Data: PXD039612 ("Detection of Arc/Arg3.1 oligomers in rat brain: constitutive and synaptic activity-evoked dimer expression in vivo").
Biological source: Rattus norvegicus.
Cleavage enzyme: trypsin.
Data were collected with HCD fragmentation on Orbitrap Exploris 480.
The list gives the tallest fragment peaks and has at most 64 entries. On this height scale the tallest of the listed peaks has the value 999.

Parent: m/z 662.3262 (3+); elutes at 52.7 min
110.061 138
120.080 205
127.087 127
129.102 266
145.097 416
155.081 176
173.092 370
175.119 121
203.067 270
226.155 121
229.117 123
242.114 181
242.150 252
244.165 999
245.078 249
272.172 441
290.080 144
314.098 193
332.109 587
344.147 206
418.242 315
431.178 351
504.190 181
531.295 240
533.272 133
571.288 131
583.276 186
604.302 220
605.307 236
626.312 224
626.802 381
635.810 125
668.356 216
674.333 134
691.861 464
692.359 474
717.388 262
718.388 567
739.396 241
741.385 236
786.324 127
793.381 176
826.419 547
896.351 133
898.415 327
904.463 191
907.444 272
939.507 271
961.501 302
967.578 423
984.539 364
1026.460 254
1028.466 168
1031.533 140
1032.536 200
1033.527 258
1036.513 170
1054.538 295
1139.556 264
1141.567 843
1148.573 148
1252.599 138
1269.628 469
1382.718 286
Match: ATSDEVLQSDLSAHC(+71.04)IPK - likely
Peak assignments:
110.061 138 <?>
120.080 205 <?>
127.087 127 <?>
129.102 266 <y1-H2O>
145.097 416 <a2>
155.081 176 <b2-H2O>
173.092 370 <b2>
175.119 121 <?>
203.067 270 <int SD>
226.155 121 <y2-H2O>
229.117 123 <int EV>
242.114 181 <b3-H2O>
242.150 252 <int LQ>
244.165 999 <y2>
245.078 249 <int DE>
272.172 441 <?>
290.080 144 <?>
314.098 193 <int SDE-H2O>
332.109 587 <int SDE>
344.147 206 <int DEV>
418.242 315 <?>
431.178 351 <int SDEV>
504.190 181 <b5>
531.295 240 <y4>
533.272 133 <?>
571.288 131 <y10^2>
583.276 186 <?>
604.302 220 <?>
605.307 236 <?>
626.312 224 <y11-H2O^2>
626.802 381 <y11-NH3^2>
635.810 125 <?>
668.356 216 <y5>
674.333 134 <?>
691.861 464 <y12^2>
692.359 474 <y12^2 13C>
717.388 262 <?>
718.388 567 <?>
739.396 241 <y6>
741.385 236 <y13^2>
786.324 127 <?>
793.381 176 <?>
826.419 547 <y7>
896.351 133 <?>
898.415 327 <?>
904.463 191 <?>
907.444 272 <?>
939.507 271 <y8>
961.501 302 <?>
967.578 423 <?>
984.539 364 <?>
1026.460 254 <?>
1028.466 168 <b10-H2O>
1031.533 140 <?>
1032.536 200 <?>
1033.527 258 <?>
1036.513 170 <y9-H2O>
1054.538 295 <y9>
1139.556 264 <?>
1141.567 843 <y10>
1148.573 148 <?>
1252.599 138 <y11-NH3>
1269.628 469 <y11>
1382.718 286 <y12>